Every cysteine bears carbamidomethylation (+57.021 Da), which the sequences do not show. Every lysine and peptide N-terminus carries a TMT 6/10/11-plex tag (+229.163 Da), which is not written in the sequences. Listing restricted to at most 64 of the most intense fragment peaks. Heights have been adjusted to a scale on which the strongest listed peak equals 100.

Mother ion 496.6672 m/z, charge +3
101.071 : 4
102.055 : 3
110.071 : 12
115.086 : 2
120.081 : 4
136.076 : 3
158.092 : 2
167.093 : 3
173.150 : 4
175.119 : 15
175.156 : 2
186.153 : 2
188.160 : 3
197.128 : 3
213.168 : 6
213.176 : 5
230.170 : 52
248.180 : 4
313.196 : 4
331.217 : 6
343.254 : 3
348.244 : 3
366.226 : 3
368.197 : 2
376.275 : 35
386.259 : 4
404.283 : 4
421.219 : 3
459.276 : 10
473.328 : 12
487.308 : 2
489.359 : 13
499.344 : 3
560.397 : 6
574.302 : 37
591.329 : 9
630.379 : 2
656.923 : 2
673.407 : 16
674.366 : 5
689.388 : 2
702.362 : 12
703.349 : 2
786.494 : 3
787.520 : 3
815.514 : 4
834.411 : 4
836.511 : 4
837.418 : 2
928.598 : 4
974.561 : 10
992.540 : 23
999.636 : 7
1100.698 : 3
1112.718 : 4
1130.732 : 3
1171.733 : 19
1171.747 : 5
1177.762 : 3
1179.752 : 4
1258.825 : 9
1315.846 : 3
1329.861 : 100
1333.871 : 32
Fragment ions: {"y1 +K": 376.28, "y2 +L": 489.36, "y3 +A": 560.40, "b4": 815.51, "b5 +L": 928.60, "b6 +A": 999.64, "b7 +L": 1112.72, "a4": 787.52, "tag ion": 230.17}
Putative peptide: GGNKLALK
Match confidence: good, 90%
Modifications: only the fixed ones | Chemical formula: C59[13C]12H125N14[15N]3O16 | Calculated monoisotopic mass: 1486.9804 Da | Explained intensity: 22% | Bonds covered: 4 of 7 | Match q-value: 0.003 | Source protein: Telomerase RNA component interacting RNase (TRIR, Q9BQ61) | Residues the ladder does not order: G1-K4

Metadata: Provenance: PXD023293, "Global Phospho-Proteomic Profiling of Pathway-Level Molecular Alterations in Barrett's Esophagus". Biological source: Homo sapiens. Sample details: material: esophageal biopsy; multiplexed: Barrett's esophagus, paired adjacent normal and non-Barrett's control biopsies. The proteins had been digested by trypsin. These spectra were measured on Q Exactive HF-X. These are deconvoluted peaks, so an ion of higher charge, the precursor included, can appear at its 1+ m/z.